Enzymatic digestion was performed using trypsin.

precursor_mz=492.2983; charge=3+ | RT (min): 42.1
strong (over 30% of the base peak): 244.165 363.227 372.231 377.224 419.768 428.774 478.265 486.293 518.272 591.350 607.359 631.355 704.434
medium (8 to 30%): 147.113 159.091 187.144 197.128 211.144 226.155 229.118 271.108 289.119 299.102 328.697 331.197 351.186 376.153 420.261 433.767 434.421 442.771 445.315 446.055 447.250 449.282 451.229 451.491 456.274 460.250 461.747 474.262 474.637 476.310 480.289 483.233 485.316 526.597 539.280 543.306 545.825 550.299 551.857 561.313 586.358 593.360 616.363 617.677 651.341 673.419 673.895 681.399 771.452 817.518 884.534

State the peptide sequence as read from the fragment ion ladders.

The uncharged mass of the precursor at m/z 492.2983 (3+) is 1473.873 Da.

Beginning at water plus a proton (19.018), read the y ions from the C-terminus:
y1 147.113: +128.095 = K
y2 244.165: +97.052 = P
y3 331.197: +87.032 = S
y4 478.265: +147.068 = F
y5 591.350: +113.085 = L/I
y6 704.434: +113.084 = L/I
y7 817.518: +113.084 = L/I
The last y ion falls 657.36 short of MH+, which corresponds to an unresolved gap

The b series is read from the N-terminus and starts from a proton (1.007):
b? 561.313: +560.306 = an unresolved gap
b? 771.452: +210.139 = a gap, perhaps L/I + P
b? 884.534: +113.082 = L/I

Across the two ladders, b 561.313 to the complement of y 817.518: 97.06 = P

Partial sequence: [560.306 Da]PLLLFSPK. Mass does not tell L from I, so L stands for either.

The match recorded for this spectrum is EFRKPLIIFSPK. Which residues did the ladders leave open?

Gap 560.306 -> EFRK (560.307)
Whole peptide: calculated 1473.871 Da, measured 1473.873.

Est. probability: 0.99
Fragment ions:
ion	m/z
y1	147.113
PL internal	211.144
y2-H2O	226.155
y2	244.165
y3	331.197
b6-H2O^2	377.224
b7-H2O^2	433.767
b7^2	442.771
y11^3	449.282
y4-H2O	460.250
y4	478.265
parent-H2O^3	486.293
b4-H2O	543.306
b4	561.313
y5	591.350
b10-H2O^2	607.359
b10^2	616.363
y11^2	673.419
y6	704.434
b6	771.452
y7	817.518
b7	884.534